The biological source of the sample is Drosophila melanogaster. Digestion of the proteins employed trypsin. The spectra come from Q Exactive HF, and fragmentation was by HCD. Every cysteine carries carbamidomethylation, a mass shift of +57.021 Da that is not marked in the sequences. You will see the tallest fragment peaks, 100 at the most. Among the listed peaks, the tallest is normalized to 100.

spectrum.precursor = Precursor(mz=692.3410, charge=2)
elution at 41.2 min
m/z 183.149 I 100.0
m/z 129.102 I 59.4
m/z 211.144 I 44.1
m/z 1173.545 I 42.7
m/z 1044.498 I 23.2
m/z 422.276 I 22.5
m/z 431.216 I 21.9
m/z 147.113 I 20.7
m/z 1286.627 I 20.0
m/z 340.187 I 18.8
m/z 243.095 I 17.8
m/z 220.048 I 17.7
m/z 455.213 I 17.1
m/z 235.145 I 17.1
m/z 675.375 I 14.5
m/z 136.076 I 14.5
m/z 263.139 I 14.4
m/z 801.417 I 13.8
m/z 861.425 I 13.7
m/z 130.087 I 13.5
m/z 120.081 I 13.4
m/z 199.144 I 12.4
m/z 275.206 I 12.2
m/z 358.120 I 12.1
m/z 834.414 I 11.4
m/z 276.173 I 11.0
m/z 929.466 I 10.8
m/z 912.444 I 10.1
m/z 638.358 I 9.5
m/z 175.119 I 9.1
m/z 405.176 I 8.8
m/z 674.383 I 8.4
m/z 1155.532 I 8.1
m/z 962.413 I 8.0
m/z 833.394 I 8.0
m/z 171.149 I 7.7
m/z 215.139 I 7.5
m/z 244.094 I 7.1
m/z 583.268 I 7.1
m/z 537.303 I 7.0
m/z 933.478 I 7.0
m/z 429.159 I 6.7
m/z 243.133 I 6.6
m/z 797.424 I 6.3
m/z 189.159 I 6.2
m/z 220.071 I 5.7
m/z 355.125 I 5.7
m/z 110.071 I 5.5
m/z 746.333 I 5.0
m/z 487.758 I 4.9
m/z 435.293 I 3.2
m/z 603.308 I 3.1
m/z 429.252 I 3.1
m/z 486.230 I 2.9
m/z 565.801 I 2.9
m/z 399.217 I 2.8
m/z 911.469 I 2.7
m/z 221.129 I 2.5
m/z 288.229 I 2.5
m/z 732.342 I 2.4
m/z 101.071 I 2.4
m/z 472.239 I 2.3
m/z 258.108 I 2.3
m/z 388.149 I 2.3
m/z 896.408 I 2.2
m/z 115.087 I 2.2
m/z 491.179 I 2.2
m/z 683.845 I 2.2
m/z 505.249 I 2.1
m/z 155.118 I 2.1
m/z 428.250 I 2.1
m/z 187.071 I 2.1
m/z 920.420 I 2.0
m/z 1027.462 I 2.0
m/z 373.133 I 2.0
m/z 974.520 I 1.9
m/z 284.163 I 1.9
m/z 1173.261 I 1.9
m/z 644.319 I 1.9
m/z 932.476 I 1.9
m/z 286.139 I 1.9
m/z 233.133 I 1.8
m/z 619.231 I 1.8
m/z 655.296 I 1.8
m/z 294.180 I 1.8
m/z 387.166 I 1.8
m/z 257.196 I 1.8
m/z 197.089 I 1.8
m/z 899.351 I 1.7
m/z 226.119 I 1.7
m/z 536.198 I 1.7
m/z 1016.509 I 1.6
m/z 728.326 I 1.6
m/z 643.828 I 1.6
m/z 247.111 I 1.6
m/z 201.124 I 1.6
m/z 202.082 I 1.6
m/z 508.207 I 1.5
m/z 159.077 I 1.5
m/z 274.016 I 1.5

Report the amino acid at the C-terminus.
The residue is lysine (K).

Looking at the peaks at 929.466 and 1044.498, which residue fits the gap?
The gap is 115.032, which matches aspartate (D), residue mass 115.027.

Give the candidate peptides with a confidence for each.
PLEDQYTDFKK (99%)

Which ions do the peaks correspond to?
{"imm. Q": 101.071, "imm. F": 120.081, "y1-H2O": 129.102, "y1-NH3": 130.087, "imm. Y": 136.076, "y1": 147.113, "a2": 183.149, "b2": 211.144, "LE-CO internal": 215.139, "LE internal": 243.133, "DQ internal": 244.094, "y2-H2O": 257.196, "y2": 275.206, "FK internal": 276.173, "b3": 340.187, "EDQ-H2O internal": 355.125, "EDQ internal": 373.133, "y3": 422.276, "b4": 455.213, "DQYT internal": 508.207, "EDQY internal": 536.198, "y4": 537.303, "b5": 583.268, "y5": 638.358, "y10^2+": 643.828, "b6-H2O": 728.326, "b6": 746.333, "y6": 801.417, "y7-H2O": 911.469, "y7-NH3": 912.444, "y7": 929.466, "b8": 962.413, "y8-NH3": 1027.462, "y8": 1044.498, "y9-H2O": 1155.532, "y9": 1173.545, "y10": 1286.627}

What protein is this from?
Protein Obscurin (Obsc, A8DYP0), residues 2816 to 2826.

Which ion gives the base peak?
The peak at m/z 183.149 is the ion a2, which here means the first 2 residues (PL), charge 1+, minus CO.

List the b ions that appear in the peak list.
b2, b3, b4, b5, b6 and b8.

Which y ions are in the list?
y1, y2, y3, y4, y5, y6, y7, y8, y9 and y10.